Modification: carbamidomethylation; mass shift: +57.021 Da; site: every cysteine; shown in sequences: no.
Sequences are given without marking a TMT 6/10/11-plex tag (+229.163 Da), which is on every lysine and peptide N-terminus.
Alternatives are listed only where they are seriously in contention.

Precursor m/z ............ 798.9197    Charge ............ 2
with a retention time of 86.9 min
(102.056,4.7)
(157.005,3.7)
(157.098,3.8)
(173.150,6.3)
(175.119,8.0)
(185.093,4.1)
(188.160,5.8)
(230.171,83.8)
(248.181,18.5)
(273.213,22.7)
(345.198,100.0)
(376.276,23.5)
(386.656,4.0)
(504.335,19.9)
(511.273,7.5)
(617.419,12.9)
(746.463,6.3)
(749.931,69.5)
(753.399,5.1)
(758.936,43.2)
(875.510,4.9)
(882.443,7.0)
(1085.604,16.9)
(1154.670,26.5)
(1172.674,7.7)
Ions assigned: 376.28 y1, 504.34 y2, 617.42 y3, 746.46 y4, 875.51 y5, 345.20 b1, 1154.67 y8-98, 511.27 b3-98, 753.40 b5-98, 882.44 b6-98, 749.93 parent-98^2, 102.06 imm(E), 230.17 tag ion
Sequences that fit:
  DPS[Phospho]LEEIQK: very strong
Calculated mass: 1595.8213 Da | Precursor error: +2.2 ppm | Bond coverage: 6 of 8 | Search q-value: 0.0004 | Protein: Stathmin-4 (Stmn4, P63042) | Position in protein: 88-96 | Species: Mus musculus | Measured neutral mass: 1595.825 Da

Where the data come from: The specimen is from Mus musculus. Sample details: method: TMT labelled, phosphopeptide enrichment, LC-MS/MS. Protease used: trypsin. For these spectra the fragmentation method was HCD.